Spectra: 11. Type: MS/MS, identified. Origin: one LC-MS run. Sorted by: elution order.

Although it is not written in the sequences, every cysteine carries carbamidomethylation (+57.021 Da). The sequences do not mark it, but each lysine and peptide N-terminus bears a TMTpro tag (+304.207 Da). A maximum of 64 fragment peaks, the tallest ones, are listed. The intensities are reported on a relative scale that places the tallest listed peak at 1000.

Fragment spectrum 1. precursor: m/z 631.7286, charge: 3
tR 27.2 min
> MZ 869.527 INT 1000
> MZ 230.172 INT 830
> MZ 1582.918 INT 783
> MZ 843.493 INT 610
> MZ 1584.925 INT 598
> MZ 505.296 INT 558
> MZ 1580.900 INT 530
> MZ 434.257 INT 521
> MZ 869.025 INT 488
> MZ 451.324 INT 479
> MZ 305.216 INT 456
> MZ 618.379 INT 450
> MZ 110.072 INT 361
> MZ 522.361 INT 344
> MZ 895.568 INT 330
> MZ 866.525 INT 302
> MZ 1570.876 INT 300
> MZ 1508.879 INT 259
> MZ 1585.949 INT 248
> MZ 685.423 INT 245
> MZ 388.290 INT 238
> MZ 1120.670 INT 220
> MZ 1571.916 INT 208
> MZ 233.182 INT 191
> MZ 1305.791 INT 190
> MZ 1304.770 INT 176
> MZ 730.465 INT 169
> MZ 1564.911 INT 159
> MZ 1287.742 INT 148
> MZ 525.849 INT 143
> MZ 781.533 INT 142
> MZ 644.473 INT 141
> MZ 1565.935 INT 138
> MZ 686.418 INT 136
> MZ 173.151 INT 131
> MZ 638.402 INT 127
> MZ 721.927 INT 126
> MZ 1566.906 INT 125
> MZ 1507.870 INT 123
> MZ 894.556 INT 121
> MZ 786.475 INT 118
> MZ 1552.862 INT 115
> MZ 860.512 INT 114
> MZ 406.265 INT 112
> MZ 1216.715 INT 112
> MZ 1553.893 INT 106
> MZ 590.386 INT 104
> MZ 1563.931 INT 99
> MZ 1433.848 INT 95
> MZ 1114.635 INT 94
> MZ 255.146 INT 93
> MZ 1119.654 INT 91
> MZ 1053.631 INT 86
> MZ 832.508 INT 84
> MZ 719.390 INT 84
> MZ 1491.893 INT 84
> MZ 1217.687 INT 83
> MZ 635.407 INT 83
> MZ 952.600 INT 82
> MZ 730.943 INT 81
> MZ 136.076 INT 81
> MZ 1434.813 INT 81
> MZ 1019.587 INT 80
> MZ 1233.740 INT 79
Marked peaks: y1 +K = 451.324, y2 +A = 522.361, y3 +Y = 685.423, y4 +T = 786.475, y5 +G = 843.493, y6(2+) +K = 638.402, y8(2+) +AI = 730.465, b1 +E = 434.257, b2 +A = 505.296, b3 +I = 618.379, b4(2+) +K = 525.849, b7(2+) +GTY = 686.418, b8(2+) +A = 721.927, a1 = 406.265, a3 = 590.386, imm. Y = 136.076, whole tag = 305.216
Potential peptides:
- EAIKGTYAK (prob. 0.99)
Cleavages seen: 8 of 8

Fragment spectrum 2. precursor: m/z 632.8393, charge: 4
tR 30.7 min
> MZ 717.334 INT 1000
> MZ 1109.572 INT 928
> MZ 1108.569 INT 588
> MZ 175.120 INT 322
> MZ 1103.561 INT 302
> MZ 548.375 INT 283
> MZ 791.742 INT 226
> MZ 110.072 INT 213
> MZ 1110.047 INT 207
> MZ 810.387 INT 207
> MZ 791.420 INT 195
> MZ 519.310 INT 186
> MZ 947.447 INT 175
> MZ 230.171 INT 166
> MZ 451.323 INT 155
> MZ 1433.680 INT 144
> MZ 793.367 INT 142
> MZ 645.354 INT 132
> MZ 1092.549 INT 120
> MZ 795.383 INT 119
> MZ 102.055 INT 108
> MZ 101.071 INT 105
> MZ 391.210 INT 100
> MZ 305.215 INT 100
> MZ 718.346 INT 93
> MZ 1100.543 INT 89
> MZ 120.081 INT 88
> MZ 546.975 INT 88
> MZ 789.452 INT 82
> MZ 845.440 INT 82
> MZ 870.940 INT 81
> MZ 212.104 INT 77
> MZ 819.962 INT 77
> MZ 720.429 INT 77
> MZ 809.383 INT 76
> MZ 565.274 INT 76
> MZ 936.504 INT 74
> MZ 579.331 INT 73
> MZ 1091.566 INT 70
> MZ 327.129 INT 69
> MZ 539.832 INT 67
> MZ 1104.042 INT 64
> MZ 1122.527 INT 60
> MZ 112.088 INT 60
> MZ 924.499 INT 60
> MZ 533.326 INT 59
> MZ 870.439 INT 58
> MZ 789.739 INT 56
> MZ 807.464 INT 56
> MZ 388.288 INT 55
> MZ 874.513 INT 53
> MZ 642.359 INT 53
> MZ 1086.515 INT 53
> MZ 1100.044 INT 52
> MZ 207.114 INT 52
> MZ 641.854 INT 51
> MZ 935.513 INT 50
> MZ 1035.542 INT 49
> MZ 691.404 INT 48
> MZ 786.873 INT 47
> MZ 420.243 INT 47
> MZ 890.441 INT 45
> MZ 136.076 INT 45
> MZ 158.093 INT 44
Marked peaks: y1 +R = 175.120, y5 = 565.274, y7 +PM = 793.367, y9 +GP = 947.447, y13(2+) = 717.334, y14(2+) +R = 795.383, b9(2+) = 819.962, b9(3+) = 546.975, b10(3+) +P = 579.331, y1-NH3 = 158.093, y14-NH3(2+) = 786.873, b4-NH3(2+) = 539.832, imm. E = 102.055, imm. R-NH3 = 112.088, imm. F = 120.081, imm. Y = 136.076, whole tag = 305.215
Potential peptides:
- KSDRPPYEGPPMFGGER (prob. 0.90)
Cleavages seen: 7 of 16

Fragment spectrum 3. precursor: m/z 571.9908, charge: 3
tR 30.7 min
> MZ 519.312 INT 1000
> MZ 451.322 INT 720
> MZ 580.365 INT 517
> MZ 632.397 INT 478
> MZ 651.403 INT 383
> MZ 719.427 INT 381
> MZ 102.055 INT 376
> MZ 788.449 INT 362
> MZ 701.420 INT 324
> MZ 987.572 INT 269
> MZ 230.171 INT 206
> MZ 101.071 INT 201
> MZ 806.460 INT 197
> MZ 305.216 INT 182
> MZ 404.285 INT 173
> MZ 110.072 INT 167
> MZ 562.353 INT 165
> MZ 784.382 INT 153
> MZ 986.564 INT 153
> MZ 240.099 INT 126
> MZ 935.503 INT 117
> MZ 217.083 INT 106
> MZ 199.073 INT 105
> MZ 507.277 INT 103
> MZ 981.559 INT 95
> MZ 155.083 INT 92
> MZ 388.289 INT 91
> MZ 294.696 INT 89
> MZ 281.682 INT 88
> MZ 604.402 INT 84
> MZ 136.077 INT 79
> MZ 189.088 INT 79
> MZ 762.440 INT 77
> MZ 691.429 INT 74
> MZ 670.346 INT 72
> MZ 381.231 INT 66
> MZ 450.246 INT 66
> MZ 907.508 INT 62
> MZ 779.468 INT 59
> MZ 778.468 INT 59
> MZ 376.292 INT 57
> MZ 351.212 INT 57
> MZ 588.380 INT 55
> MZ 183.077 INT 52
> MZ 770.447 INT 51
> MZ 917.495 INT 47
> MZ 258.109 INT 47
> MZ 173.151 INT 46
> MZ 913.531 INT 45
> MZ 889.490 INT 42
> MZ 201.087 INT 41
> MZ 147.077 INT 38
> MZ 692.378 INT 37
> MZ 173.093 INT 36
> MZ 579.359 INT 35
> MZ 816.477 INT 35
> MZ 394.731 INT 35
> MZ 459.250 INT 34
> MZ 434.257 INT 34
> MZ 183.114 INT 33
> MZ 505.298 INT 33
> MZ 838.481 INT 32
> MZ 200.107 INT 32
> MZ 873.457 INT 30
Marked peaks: y1 +K = 451.322, y2 +E = 580.365, y3 +A = 651.403, y4 +Q = 779.468, b1 +V = 404.285, b2 +D = 519.312, b3 +L = 632.397, b4 +S = 719.427, b5 +S = 806.460, b6 +E = 935.503, y2-H2O = 562.353, y2-H2O(2+) = 281.682, y4-NH3 = 762.440, y4-H2O(2+) = 381.231, b4-H2O = 701.420, b5-H2O = 788.449, b6-H2O = 917.495, a1 = 376.292, a3 = 604.402, a5 = 778.468, a6 = 907.508, internal-AE-CO = 173.093, internal-AE-H2O = 183.077, internal-SE-CO = 189.088, internal-SE-H2O = 199.073, internal-AE = 201.087, internal-SE = 217.083, internal-EQ-H2O = 240.099, internal-EQ = 258.109, imm. Q = 101.071, imm. E = 102.055, whole tag = 305.216
Potential peptides:
- VDLSSEQAEK (prob. 0.99)
Cleavages seen: 9 of 9

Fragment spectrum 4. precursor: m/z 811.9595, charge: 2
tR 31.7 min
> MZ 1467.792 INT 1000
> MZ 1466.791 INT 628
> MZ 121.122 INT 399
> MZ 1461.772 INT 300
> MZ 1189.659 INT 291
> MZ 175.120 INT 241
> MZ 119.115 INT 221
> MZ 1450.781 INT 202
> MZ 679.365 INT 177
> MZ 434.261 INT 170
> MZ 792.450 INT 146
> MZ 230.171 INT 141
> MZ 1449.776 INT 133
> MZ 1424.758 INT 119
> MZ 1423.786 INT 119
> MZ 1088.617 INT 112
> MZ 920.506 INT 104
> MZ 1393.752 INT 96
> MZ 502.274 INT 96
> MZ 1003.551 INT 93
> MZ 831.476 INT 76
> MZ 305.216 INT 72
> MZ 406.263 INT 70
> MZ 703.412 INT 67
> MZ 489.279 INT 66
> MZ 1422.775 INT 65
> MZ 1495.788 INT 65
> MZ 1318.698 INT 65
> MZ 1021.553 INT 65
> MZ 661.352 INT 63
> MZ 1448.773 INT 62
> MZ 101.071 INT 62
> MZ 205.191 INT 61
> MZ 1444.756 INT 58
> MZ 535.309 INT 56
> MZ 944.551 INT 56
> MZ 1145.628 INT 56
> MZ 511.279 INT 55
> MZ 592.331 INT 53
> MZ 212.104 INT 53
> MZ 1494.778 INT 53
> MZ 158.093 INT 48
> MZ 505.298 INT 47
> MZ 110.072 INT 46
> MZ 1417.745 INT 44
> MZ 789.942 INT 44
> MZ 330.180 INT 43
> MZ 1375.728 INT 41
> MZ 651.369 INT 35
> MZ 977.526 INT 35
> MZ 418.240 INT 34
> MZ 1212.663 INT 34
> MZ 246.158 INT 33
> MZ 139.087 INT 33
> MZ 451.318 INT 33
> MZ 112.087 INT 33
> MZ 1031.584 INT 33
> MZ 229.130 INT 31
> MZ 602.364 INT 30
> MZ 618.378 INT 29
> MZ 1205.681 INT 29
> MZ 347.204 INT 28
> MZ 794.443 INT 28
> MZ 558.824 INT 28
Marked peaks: y1 +R = 175.120, y2 +A = 246.158, y3 +T = 347.204, y4 +A = 418.240, y5 +A = 489.279, y6 +I = 602.364, y7 +T = 703.412, y8 +Q = 831.476, y9 +I = 944.551, y10 +S = 1031.584, y11 +G = 1088.617, y12 +T = 1189.659, b1 +E = 434.261, b2 +T = 535.309, b3 +G = 592.331, b4 +S = 679.365, b5 +I = 792.450, b6 +Q = 920.506, b7 +T = 1021.553, b9 +IA = 1205.681, b12 +ATA = 1448.773, y1-NH3 = 158.093, y2-NH3 = 229.130, y3-NH3 = 330.180, b4-H2O = 661.352, b7-H2O = 1003.551, a1 = 406.263, a4 = 651.369, imm. Q = 101.071, imm. R-NH3 = 112.087, whole tag = 305.216
Potential peptides:
- ETGSIQTIAATAR (prob. 0.99)
Cleavages seen: 12 of 12

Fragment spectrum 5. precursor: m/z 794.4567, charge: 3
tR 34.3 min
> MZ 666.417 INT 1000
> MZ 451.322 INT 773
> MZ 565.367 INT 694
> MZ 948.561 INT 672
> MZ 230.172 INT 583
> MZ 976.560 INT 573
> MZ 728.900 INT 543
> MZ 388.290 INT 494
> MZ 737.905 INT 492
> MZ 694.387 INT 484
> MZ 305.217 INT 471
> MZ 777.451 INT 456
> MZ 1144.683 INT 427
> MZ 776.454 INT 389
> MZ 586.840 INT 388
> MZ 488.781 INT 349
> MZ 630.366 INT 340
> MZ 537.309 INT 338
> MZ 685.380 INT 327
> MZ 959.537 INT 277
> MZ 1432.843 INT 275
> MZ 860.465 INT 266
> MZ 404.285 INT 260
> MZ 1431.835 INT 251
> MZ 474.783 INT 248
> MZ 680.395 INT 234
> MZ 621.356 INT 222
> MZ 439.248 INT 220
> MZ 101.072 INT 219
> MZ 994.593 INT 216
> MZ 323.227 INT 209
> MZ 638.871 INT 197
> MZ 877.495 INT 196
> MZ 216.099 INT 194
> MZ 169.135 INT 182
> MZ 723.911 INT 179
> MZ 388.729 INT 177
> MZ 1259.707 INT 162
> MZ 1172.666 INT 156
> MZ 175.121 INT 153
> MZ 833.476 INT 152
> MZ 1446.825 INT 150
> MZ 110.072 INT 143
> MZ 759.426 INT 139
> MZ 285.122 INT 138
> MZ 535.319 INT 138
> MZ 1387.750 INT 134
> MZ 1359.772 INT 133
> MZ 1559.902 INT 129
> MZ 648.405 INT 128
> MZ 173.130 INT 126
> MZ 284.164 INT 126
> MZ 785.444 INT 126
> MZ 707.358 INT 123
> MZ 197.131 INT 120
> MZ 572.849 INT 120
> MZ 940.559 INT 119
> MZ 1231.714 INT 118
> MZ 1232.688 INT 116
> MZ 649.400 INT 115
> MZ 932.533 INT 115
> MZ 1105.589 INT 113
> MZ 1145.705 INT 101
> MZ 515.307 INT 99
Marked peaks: y1 +K = 451.322, y2 +N = 565.367, y3 +T = 666.417, y6 +SLQ = 994.593, b3(2+) +RWE = 388.729, b4 +T = 877.495, b4(2+) = 439.248, b5 +V = 976.560, b5(2+) = 488.781, b6(2+) +P = 537.309, b7 +V = 1172.666, b7(2+) = 586.840, b8 +S = 1259.707, b8(2+) = 630.366, b9 +Q = 1387.750, b9(2+) = 694.387, b10(2+) +S = 737.905, y3-H2O = 648.405, y4-H2O = 776.454, y4-NH3 = 777.451, b4-NH3 = 860.465, b5-NH3 = 959.537, b8-H2O(2+) = 621.356, b9-H2O(2+) = 685.380, b10-H2O(2+) = 728.900, b11-H2O(2+) = 785.444, a5 = 948.561, a7 = 1144.683, a8 = 1231.714, a9 = 1359.772, internal-VP-CO = 169.135, internal-VP = 197.131, internal-SQ = 216.099, imm. Q = 101.072, whole tag = 305.217
Potential peptides:
- RWETVPVSQSLQTNK (prob. 0.99)
Cleavages seen: 11 of 14

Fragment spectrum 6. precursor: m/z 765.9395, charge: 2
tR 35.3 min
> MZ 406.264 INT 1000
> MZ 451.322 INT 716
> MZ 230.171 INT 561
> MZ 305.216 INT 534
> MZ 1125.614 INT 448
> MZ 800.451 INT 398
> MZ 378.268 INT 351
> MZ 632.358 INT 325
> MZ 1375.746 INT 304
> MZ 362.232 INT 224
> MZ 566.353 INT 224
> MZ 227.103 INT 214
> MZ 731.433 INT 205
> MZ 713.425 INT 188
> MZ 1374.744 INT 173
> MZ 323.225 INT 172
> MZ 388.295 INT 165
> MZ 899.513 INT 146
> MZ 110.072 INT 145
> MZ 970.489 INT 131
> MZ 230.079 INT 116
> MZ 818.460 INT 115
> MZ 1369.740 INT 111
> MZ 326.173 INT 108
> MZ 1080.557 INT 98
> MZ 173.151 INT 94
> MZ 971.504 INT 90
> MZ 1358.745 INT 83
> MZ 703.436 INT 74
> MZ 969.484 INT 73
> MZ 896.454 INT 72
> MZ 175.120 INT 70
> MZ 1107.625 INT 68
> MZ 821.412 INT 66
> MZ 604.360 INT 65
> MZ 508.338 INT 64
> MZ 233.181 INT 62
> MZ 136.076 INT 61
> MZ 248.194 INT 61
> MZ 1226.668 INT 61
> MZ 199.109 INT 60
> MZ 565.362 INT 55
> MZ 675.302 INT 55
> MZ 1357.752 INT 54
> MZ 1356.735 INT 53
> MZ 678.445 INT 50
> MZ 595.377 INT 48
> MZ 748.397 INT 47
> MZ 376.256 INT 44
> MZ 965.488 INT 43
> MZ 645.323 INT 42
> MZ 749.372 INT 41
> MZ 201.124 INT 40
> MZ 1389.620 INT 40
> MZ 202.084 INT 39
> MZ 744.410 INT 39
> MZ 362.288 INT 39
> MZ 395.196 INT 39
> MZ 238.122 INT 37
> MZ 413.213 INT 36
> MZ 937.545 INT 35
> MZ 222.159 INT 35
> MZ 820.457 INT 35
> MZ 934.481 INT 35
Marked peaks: y1 +K = 451.322, y2 +D = 566.353, y3 +F = 713.425, y4 +S = 800.451, y5 +V = 899.513, y7 +PE = 1125.614, b1 +T = 406.264, b3 +PE = 632.358, b4 +V = 731.433, b5 +S = 818.460, b7 +FD = 1080.557, a1 = 378.268, a3 = 604.360, a4 = 703.436, internal-PE-CO = 199.109, internal-PE = 227.103, internal-PEV = 326.173, internal-PEVSFD = 675.302, whole tag = 305.216
Potential peptides:
- TPEVSFDK (prob. 0.99)
Cleavages seen: 6 of 7

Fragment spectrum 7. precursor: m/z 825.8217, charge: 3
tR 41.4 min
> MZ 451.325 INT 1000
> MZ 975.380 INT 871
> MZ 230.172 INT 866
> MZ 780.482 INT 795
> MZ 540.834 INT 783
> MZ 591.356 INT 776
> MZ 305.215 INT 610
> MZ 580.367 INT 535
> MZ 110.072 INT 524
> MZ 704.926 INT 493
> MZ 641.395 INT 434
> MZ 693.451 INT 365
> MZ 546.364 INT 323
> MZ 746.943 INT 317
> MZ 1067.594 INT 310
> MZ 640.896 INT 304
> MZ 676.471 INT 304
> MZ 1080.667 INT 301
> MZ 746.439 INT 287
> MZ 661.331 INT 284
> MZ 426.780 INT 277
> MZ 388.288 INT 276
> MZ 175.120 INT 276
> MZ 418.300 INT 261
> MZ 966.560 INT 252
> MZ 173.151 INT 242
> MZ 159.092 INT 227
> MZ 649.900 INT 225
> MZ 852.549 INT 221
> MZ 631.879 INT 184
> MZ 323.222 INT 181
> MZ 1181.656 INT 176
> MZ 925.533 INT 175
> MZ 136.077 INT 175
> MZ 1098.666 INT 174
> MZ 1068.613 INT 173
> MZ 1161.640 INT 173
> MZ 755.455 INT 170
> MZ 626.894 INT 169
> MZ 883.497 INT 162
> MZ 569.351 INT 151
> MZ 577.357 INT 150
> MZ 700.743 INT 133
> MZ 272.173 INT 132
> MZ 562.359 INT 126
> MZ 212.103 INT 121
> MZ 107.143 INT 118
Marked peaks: y1 +K = 451.325, y2 +E = 580.367, y3 +L = 693.451, y4 +S = 780.482, y5 +W = 966.560, y6 +T = 1067.594, b2 +KD = 852.549, b2(2+) = 426.780, b4 +LD = 1080.667, b4(2+) = 540.834, b5(2+) +T = 591.356, b6(2+) +V = 640.896, b7(2+) +Q = 704.926, b8(2+) +T = 755.455, y2-H2O = 562.359, b6-H2O(2+) = 631.879, b8-H2O(2+) = 746.439, b8-NH3(2+) = 746.943, b10-NH3(2+) = 883.497, imm. W = 159.092, whole tag = 305.215, b6(2+) isotope = 641.395
Potential peptides:
- KDLDTVQTWSLEK (prob. 0.99)
Cleavages seen: 10 of 12

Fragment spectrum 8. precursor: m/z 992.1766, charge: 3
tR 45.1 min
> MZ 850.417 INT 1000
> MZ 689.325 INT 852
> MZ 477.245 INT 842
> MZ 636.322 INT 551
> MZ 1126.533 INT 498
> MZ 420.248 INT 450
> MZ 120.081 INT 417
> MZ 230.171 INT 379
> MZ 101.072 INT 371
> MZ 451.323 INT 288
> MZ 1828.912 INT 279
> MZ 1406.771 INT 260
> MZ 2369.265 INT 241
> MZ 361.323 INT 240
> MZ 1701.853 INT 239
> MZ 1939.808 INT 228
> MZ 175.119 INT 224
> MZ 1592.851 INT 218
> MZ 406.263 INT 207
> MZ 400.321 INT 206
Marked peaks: y1 +R = 175.119, y4 +TNS = 477.245, y6 +PD = 689.325, y11 = 1592.851, b1 +D = 420.248, b3 +SE = 636.322, b5 +VD = 850.417, b7 +FE = 1126.533, imm. Q = 101.072, imm. F = 120.081
Potential peptides:
- DSEVDFEQQWTALKPDTNSR (prob. 0.90)
Cleavages seen: 8 of 19

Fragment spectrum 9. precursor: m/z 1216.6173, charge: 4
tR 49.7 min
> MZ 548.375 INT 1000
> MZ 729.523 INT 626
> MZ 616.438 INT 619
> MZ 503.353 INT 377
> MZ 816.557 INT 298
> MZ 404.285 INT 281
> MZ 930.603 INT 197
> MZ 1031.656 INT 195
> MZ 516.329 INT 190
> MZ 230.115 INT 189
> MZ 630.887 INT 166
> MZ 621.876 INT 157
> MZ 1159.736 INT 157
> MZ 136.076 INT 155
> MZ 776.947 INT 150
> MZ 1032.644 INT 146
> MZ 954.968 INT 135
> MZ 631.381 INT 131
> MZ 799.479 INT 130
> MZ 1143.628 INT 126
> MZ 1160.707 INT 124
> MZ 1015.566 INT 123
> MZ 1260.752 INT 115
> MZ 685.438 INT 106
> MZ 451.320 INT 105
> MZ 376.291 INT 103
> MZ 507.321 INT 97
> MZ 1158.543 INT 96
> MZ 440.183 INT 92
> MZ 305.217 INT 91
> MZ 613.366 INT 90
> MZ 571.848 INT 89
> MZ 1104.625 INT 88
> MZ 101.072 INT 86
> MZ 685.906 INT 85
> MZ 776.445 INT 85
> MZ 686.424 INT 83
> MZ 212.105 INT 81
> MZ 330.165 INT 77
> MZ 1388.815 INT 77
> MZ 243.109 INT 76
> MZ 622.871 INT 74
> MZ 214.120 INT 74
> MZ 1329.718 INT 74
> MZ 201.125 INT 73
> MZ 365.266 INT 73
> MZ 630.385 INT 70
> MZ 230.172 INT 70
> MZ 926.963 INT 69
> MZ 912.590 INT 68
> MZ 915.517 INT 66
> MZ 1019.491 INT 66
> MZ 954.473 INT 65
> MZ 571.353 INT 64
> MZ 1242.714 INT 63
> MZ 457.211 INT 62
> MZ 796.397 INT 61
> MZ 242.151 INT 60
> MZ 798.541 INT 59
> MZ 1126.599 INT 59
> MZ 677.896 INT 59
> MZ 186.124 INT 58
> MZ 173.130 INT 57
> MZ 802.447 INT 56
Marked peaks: y1 +K = 451.320, y2 +P = 548.375, y3 +H = 685.438, y4 +N = 799.479, y6 +TD = 1015.566, y7 +Q = 1143.628, y9 +SV = 1329.718, y14(2+) = 954.473, b1 +V = 404.285, b2 +V = 503.353, b3 +L = 616.438, b4 +L = 729.523, b5 +S = 816.557, b6 +N = 930.603, b7 +T = 1031.656, b9 +QT = 1260.752, b10 +Q = 1388.815, y7-NH3 = 1126.599, b5-H2O = 798.541, b6-H2O = 912.590, a1 = 376.291, internal-LS-CO = 173.130, internal-NV-CO = 186.124, internal-LS = 201.125, internal-TQ-H2O = 212.105, internal-NV = 214.120, internal-TQ = 230.115, internal-IQ = 242.151, internal-QN = 243.109, internal-SIE = 330.165, imm. Q = 101.072, imm. Y = 136.076, whole tag = 305.217, y14(2+) isotope = 954.968
Potential peptides:
- VVLLSNTQTQYSIEIQNVDVYDEGPYTCSVQTDNHPK (prob. 0.90)
Cleavages seen: 17 of 36

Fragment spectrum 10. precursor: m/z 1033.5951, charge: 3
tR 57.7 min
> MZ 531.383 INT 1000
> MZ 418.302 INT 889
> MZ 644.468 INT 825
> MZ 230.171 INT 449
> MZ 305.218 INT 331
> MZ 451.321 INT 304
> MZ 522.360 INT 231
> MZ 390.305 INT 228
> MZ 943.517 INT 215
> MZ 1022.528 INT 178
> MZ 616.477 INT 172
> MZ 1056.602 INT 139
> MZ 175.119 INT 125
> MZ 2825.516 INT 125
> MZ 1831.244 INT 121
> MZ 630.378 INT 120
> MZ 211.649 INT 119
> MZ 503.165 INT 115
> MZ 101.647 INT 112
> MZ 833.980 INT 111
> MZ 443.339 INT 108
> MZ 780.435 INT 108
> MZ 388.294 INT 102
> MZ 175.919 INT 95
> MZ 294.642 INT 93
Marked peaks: y1 +K = 451.321, y2 +A = 522.360, y4 +EE = 780.435, y5 +Y = 943.517, y6 +L = 1056.602, b1 +L = 418.302, b2 +L = 531.383, b3 +I = 644.468, a1 = 390.305, a3 = 616.477, whole tag = 305.218
Potential peptides:
- LLIPDDFKDYTLLYEEAK (prob. 0.90)
Cleavages seen: 8 of 17

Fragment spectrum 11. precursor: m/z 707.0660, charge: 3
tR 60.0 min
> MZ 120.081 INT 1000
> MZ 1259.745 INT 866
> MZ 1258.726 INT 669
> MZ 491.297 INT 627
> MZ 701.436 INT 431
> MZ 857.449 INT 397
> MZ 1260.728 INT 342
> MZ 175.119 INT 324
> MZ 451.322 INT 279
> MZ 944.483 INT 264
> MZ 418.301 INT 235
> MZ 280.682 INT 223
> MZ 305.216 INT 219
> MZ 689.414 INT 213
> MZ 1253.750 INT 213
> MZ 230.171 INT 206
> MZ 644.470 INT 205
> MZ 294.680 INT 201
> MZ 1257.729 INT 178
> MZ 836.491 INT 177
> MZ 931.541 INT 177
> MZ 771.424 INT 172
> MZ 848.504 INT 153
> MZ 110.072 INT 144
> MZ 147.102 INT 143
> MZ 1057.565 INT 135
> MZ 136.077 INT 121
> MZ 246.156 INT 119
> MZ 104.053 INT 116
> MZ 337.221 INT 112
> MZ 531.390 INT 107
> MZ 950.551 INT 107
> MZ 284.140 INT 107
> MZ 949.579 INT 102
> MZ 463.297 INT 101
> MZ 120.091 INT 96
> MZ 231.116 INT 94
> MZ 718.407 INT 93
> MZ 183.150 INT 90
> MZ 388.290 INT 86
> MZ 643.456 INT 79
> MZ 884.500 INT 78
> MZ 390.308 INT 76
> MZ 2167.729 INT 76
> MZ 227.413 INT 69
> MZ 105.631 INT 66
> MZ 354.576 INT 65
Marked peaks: y1 +R = 175.119, y8 = 857.449, y9 +S = 944.483, y10 +L = 1057.565, b1 +W = 491.297, b3 +PI = 701.436, b4 +F = 848.504, b5-H2O = 931.541, a1 = 463.297, imm. F = 120.081, whole tag = 305.216
Potential peptides:
- WPIFTLLSPQEAGSIR (prob. 0.90)
Cleavages seen: 7 of 15

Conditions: Species sampled: Mus musculus. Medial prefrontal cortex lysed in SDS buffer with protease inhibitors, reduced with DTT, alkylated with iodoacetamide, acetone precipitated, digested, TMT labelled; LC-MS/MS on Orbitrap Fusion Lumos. Sample conditions: material: medial prefrontal cortex. Peptides were generated by digestion with trypsin. Which instrument? Orbitrap Fusion Lumos.